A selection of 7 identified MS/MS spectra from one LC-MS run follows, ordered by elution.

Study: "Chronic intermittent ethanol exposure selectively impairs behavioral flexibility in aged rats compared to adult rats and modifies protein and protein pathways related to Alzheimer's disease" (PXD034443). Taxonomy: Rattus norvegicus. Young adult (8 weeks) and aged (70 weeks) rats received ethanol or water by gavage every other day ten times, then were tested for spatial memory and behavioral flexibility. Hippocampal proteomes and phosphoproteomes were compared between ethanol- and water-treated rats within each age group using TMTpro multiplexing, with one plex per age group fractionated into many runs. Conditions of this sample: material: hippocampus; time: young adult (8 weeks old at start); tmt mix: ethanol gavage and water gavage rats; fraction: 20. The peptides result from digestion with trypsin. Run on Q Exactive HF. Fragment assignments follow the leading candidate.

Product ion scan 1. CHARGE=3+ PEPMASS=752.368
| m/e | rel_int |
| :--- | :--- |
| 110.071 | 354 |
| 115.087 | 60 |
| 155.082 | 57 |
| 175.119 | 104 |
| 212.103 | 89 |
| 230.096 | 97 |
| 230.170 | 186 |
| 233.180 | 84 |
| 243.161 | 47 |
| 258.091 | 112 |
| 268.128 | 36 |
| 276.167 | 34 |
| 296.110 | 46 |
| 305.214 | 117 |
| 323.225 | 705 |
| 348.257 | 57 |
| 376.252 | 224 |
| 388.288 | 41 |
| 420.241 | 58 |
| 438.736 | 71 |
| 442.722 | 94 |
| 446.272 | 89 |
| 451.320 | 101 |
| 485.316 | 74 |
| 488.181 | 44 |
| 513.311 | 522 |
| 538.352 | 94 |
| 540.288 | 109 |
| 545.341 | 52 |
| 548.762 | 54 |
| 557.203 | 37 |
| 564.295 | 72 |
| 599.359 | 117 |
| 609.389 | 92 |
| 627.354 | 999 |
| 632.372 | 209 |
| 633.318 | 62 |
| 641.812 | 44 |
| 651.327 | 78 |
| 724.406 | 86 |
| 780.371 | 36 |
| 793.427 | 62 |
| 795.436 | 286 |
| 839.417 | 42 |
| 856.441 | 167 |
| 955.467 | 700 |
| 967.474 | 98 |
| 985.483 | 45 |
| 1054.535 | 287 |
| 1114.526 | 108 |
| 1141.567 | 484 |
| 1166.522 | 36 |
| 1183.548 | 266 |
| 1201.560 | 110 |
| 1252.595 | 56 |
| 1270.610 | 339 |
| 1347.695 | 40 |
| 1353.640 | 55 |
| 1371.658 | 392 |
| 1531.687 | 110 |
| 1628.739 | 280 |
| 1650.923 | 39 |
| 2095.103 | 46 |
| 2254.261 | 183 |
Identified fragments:
  627.35 b3
  955.47 y8
  513.31 b2
  1141.57 y10
  1371.66 y12
  110.07 H immonium
  1270.61 y11
  1054.54 y9
  795.44 y7
  1628.74 y14
  1183.55 b8-H2O
  376.25 b1
  632.37 y6
  305.21 whole tag
  599.36 a3
  258.09 internal PC[+57.0215]
  1201.56 b8
  1531.69 y13
  1114.53 b7
  175.12 y1
  967.47 b6-H2O
  230.10 internal PC[+57.0215]-CO
  442.72 b5++
  446.27 y4
  212.10 internal NP
  724.41 b4
  485.32 a2
  348.26 a1
  1252.60 y11-H2O
  1353.64 y12-H2O
  548.76 b7-H2O++
  545.34 y5
  985.48 b6
  488.18 internal PC[+57.0215]TE
  641.81 b9-H2O++
  276.17 y2
Candidate peptides:
  [+304.2071]-AHNPC[+57.0215]TESVC[+57.0215]YSVAVTR, 99%

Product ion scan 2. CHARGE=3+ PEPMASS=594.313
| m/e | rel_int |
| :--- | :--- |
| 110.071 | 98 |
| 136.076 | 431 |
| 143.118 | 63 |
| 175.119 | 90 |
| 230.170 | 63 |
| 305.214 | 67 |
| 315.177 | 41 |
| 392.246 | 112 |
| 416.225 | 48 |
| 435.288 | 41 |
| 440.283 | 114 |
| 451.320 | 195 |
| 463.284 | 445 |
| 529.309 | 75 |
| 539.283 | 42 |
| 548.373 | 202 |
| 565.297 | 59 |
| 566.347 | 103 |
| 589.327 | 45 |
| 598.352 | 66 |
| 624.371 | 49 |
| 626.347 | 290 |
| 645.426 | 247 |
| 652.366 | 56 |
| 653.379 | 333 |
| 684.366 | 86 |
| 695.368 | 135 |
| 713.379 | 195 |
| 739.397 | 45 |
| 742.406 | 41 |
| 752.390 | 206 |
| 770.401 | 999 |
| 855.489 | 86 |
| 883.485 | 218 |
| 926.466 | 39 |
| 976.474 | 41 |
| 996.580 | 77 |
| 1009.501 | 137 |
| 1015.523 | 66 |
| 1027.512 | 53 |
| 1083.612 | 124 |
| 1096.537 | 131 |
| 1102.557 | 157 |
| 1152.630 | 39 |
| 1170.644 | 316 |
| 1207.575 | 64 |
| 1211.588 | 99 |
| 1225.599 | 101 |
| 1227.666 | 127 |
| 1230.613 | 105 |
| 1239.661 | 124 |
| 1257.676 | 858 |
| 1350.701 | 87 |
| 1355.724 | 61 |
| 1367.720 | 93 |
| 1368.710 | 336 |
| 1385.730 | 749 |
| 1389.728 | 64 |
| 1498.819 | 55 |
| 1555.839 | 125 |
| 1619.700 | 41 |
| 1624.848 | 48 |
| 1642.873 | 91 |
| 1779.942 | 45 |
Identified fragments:
  645.43 y3
  548.37 y2
  451.32 y1
  305.21 whole tag
  565.30 b2
  976.47 b6
Candidate peptides:
  [+304.2071]-MEQPEGC[+57.0215]PPK[+304.2071], 90%

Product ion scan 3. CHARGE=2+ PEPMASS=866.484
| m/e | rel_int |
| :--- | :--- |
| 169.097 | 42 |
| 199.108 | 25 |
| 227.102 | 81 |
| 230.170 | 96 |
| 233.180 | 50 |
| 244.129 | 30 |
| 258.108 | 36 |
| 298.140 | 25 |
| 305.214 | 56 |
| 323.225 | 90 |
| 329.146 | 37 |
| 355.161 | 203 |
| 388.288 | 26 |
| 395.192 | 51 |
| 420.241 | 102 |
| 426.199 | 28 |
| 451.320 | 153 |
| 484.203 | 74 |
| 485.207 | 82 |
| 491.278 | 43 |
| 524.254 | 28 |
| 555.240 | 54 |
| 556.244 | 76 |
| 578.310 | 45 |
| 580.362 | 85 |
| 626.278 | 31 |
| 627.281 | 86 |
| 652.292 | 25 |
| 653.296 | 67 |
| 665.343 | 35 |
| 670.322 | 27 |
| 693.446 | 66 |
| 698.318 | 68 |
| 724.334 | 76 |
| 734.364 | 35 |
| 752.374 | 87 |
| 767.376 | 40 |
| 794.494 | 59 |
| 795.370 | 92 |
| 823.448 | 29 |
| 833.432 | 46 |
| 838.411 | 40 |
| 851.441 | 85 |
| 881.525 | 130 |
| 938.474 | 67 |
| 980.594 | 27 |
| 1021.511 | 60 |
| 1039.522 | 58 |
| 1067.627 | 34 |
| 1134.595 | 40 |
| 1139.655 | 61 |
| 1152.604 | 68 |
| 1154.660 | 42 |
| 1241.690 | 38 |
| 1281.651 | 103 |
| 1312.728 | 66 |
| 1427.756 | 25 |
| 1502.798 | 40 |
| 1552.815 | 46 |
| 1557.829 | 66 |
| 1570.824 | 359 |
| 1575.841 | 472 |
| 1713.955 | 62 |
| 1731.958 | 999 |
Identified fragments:
  1731.96 parent
  451.32 y1
  881.53 y5
  1281.65 b10
  420.24 b1
  752.37 b5
  580.36 y2
  851.44 b6
  1152.60 b9
  938.47 b7
  693.45 y3
  1312.73 y10
  1021.51 b8-H2O
  794.49 y4
  1039.52 b8
  305.21 whole tag
  833.43 b6-H2O
  578.31 b3
  491.28 b2
  1154.66 y8
  1134.60 b9-H2O
  1241.69 y9
  734.36 b5-H2O
  665.34 b4
  1067.63 y7
  823.45 a6
  980.59 y6
Candidate peptides:
  [+304.2071]-DASSSVSTLEK[+304.2071], 99%

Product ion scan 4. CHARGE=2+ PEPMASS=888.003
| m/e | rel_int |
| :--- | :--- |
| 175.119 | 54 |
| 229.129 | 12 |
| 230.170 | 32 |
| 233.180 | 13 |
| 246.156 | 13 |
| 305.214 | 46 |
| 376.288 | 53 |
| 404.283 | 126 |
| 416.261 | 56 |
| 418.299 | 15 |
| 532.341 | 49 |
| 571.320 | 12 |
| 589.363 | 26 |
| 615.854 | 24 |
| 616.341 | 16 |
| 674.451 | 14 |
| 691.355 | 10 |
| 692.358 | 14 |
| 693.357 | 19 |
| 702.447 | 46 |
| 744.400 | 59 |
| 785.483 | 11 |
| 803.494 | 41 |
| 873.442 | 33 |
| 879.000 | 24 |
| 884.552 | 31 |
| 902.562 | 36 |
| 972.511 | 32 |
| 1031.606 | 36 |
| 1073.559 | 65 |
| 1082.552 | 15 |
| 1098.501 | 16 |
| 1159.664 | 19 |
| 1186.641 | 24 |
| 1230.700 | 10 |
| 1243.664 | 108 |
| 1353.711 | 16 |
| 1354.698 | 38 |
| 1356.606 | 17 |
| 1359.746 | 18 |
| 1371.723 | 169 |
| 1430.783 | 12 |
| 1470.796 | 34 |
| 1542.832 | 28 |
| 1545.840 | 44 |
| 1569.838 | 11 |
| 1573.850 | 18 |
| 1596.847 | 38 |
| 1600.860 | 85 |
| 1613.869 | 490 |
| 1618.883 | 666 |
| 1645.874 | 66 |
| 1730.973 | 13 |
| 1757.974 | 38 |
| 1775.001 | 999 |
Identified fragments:
  1775.00 parent
  1371.72 y13
  404.28 b1
  1243.66 y12
  1073.56 y10
  744.40 y7
  416.26 y4
  175.12 y1
  376.29 a1
  532.34 b2
  305.21 whole tag
  702.45 b4
  803.49 b5
  1354.70 y13-NH3
  902.56 b6
  1031.61 b7
  873.44 y8
  972.51 y9
  884.55 b6-H2O
  589.36 b3
  1186.64 y11
  879.00 parent-H2O++
  1159.66 b8
  1359.75 b10
  1353.71 y13-H2O
  616.34 y6
  674.45 a4
  246.16 y2
  1430.78 b11
  229.13 y2-NH3
  785.48 b5-H2O
  1230.70 b9
Candidate peptides:
  [+304.2071]-VQGLTVEQAEAVAR, 99%

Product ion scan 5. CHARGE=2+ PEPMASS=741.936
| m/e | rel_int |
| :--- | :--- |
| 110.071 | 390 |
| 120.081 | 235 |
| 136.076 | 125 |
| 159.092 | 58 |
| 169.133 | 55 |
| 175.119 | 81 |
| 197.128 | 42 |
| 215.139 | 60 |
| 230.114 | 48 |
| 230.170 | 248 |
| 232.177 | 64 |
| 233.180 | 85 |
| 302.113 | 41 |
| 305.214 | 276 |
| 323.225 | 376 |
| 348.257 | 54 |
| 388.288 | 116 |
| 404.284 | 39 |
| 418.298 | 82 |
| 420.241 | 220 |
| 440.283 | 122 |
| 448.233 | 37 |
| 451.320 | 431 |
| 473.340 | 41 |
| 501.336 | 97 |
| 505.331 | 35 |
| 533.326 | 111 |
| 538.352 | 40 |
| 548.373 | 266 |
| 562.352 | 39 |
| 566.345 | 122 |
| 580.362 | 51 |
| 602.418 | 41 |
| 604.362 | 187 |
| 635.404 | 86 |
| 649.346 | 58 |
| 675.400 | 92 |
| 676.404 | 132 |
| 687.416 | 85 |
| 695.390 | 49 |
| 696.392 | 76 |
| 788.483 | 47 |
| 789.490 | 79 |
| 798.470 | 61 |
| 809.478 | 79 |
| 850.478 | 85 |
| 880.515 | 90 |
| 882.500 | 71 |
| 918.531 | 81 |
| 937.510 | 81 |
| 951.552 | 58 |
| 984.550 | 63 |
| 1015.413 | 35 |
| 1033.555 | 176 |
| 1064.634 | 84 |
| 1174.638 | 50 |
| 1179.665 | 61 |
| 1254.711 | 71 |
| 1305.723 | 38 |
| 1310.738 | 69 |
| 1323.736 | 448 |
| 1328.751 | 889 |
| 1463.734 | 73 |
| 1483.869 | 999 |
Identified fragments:
  451.32 y1
  305.21 whole tag
  420.24 b1
  604.36 b3
  566.35 y2
  533.33 b2
  675.40 b4
  695.39 y3
  788.48 b5
  505.33 a2
Candidate peptides:
  [+304.2071]-DLAALEDK[+304.2071], 90%

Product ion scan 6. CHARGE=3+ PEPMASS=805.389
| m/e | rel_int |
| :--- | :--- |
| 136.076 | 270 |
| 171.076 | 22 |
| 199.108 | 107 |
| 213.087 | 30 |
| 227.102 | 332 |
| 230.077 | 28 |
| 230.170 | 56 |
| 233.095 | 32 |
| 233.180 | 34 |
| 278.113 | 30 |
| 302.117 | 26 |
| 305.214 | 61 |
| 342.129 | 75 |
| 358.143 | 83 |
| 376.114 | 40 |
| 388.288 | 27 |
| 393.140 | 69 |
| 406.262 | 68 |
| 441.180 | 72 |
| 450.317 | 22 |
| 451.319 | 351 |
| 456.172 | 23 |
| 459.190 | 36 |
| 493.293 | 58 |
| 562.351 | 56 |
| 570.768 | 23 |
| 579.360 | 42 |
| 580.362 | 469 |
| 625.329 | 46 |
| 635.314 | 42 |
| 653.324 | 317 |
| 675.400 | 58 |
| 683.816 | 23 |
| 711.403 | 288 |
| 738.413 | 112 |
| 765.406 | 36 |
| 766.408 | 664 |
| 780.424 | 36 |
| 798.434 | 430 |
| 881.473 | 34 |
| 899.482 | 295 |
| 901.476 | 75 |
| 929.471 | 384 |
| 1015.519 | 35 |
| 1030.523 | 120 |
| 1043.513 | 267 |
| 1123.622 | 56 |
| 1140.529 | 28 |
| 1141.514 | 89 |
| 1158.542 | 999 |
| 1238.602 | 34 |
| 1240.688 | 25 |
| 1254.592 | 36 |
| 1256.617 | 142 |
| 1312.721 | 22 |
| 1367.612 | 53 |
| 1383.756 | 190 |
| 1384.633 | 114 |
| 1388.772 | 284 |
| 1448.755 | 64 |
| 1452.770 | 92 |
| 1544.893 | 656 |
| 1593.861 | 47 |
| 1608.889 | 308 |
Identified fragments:
  1158.54 b7
  766.41 b4
  580.36 y2
  798.43 y4
  929.47 b5
  451.32 y1
  227.10 internal PE
  653.32 b3
  899.48 y5
  711.40 y3
  136.08 Y immonium
  1043.51 b6
  1256.62 y8
  1030.52 y6
  1384.63 b9
  738.41 a4
  199.11 internal PE-CO
  1141.51 b7-NH3
  358.14 internal PEM
  901.48 a5
  342.13 internal DPE
  393.14 internal YND
  406.26 b1
  305.21 whole tag
  493.29 b2
  562.35 y2-H2O
  1367.61 b9-NH3
  625.33 a3
  635.31 b3-H2O
  780.42 y4-H2O
  459.19 internal PEMT
  1015.52 a6
  1238.60 y8-H2O
  881.47 y5-H2O
  233.10 internal MT
  278.11 internal YN
  213.09 internal DP
  230.08 internal ND
  1140.53 b7-H2O
  456.17 internal NDPE
Candidate peptides:
  [+304.2071]-TSC[+57.0215]LYNDPEMTSMEK[+304.2071], 99%

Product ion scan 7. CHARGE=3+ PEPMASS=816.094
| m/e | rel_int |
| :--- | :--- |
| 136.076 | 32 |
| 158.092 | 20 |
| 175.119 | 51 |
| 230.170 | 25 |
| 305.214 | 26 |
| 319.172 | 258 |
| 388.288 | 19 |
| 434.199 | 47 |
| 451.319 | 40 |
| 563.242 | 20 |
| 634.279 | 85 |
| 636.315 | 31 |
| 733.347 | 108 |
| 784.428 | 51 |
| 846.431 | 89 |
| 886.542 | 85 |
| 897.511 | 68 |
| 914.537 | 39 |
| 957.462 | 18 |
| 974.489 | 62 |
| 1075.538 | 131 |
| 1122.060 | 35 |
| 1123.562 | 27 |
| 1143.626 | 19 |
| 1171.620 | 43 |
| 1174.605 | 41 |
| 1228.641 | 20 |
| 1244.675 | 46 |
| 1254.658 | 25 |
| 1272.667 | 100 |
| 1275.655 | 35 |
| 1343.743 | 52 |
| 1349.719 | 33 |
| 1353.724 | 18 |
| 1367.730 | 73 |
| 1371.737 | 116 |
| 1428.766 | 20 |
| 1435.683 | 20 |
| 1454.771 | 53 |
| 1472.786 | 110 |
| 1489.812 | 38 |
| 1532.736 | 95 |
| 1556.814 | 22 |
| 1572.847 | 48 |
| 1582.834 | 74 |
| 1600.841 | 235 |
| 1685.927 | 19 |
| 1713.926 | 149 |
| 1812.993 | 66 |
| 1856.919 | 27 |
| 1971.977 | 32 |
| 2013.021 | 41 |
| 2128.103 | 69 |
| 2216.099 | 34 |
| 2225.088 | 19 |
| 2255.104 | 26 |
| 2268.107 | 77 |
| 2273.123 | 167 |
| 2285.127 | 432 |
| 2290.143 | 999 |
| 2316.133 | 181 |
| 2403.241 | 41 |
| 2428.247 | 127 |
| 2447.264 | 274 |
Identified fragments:
  319.17 y3
  1600.84 b11
  1713.93 b12
  1075.54 y10
  1371.74 b9
  1472.79 b10
  733.35 y7
  1272.67 b8
  1532.74 y14
  846.43 y8
  634.28 y6
  886.54 a5
  1582.83 b11-H2O
  2128.10 b16
  897.51 b5-NH3
  1812.99 b13
  974.49 y9
  1454.77 b10-H2O
  1343.74 a9
  784.43 b4-NH3
  175.12 y1
  1572.85 a11
  434.20 y4
  1244.68 a8
  1171.62 b7
  1174.61 y11
  2013.02 y18
  914.54 b5
  1275.66 y12
  1856.92 y17
  305.21 whole tag
  1254.66 b8-H2O
  1435.68 y13
  563.24 y5
  158.09 y1-NH3
  1685.93 a12
  1143.63 a7
  957.46 y9-NH3
  1353.72 b9-H2O
Candidate peptides:
  [+304.2071]-ERPNLPC[+57.0215]TVTQLVAEDGSR, 99%